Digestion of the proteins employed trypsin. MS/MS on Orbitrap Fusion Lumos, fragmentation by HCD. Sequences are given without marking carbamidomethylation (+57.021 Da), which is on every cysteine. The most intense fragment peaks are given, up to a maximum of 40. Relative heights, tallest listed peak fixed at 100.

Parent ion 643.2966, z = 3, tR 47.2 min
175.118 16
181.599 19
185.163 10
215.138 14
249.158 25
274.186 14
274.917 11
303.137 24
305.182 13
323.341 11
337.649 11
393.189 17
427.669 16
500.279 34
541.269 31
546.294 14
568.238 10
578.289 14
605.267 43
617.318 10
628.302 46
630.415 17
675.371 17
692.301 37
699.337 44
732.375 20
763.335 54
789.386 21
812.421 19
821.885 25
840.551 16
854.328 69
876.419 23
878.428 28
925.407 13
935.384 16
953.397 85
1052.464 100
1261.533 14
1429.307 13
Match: KGEM(diox)NFDVVIASPDAM(ox)R
Confidence in the match: 0.85
PTMs: dioxidation on M4 and oxidation on M16; Chemical formula: C80H130N22O29S2; Monoisotopic mass: 1926.8815 Da; Explained intensity: 64%; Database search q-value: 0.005; Residues the ladder does not order: K1-D7, P13-D14, A15-M16
Annotation:
175.118 16 y1
181.599 19 n/a
185.163 10 n/a
215.138 14 n/a
249.158 25 n/a
274.186 14 n/a
274.917 11 n/a
303.137 24 y5(2+)
305.182 13 n/a
323.341 11 n/a
337.649 11 y6-H2O(2+)
393.189 17 y3
427.669 16 b7(2+)
500.279 34 n/a
541.269 31 y5-CH4SO
546.294 14 n/a
568.238 10 n/a
578.289 14 n/a
605.267 43 y5
617.318 10 n/a
628.302 46 y6-CH4SO
630.415 17 n/a
675.371 17 n/a
692.301 37 y6
699.337 44 y7-CH4SO
732.375 20 n/a
763.335 54 y7
789.386 21 n/a
812.421 19 y8-CH4SO
821.885 25 n/a
840.551 16 n/a
854.328 69 b7
876.419 23 y8
878.428 28 n/a
925.407 13 a8
935.384 16 b8-H2O
953.397 85 b8
1052.464 100 b9
1261.533 14 n/a
1429.307 13 n/a